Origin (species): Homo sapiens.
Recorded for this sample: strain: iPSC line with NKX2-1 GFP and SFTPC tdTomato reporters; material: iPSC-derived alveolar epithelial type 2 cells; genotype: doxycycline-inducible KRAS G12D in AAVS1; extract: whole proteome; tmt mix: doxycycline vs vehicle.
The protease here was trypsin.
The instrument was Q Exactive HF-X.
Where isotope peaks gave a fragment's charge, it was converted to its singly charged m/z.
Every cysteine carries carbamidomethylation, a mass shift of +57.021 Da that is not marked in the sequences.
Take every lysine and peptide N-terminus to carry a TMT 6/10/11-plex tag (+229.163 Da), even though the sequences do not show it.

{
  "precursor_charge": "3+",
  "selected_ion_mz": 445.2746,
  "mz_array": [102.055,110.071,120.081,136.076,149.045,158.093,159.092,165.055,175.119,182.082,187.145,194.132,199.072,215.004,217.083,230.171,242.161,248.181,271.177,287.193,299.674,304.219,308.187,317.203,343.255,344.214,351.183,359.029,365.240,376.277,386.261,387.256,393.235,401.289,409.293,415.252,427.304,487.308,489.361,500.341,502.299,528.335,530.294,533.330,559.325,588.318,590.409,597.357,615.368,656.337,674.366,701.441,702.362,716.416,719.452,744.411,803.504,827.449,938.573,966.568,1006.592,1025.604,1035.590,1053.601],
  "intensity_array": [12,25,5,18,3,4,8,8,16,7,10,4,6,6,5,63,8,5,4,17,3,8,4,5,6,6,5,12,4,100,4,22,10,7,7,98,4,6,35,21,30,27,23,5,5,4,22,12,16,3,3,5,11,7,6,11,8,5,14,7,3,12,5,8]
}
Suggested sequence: GQISETLK (confidence 99%)
PTMs: only the fixed ones
Theoretical neutral mass: 1332.8019 Da
Share of listed intensity explained: 57%
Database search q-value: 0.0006
Stretches of unproven order: none
Assigned peaks:
- imm. E, 102.055
- int SE-H2O, 199.072
- int SE, 217.083
- whole tag, 230.171
- b1, 287.193
- y1, 376.277
- a2, 387.256
- b2, 415.252
- y2, 489.361
- a3, 500.341
- b3, 528.335
- y3, 590.409
- b4-H2O, 597.357
- b4, 615.368
- y4-H2O, 701.441
- a5, 716.416
- y4, 719.452
- b5, 744.411
- b6-H2O, 827.449